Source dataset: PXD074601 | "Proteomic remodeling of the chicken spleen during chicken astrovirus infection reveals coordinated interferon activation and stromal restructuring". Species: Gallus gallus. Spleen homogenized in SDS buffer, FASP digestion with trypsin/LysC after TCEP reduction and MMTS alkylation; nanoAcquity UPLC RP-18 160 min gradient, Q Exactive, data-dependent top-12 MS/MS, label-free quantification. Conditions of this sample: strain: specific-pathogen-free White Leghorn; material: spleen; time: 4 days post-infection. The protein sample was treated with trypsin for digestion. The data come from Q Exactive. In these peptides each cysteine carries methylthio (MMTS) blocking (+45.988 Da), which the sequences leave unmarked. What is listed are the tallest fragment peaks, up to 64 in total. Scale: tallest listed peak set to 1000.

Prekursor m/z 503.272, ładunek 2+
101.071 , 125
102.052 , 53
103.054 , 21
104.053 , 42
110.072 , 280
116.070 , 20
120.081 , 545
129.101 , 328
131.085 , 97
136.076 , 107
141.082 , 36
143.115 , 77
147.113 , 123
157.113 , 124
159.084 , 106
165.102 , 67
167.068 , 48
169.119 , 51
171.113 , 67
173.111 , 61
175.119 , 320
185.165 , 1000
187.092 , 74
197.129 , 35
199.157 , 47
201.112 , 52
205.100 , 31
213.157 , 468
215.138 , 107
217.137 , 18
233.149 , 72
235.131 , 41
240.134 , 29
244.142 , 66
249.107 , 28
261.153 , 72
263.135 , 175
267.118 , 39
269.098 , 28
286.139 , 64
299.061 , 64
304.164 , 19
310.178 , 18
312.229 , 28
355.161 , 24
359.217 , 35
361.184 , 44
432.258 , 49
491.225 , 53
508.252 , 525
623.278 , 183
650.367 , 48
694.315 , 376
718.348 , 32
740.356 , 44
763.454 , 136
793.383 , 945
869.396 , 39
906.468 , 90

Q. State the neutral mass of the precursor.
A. Computed: 1004.529 Da. Method: (m/z − 1.00728) × 2.

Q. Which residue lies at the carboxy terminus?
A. R (arginine).

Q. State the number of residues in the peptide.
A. 9 residues in total.

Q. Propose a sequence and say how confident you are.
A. VIVADFGER [high, 99%]

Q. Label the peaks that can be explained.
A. 185.17 a2; 793.38 y7; 120.08 Imm-F; 508.25 y4; 213.16 b2; 694.32 y6; 175.12 y1; 623.28 y5; 906.47 y8; 171.11 int(VA); 286.14 int(VAD); 491.23 y4-NH3; 361.18 y3; 312.23 b3; 304.16 y2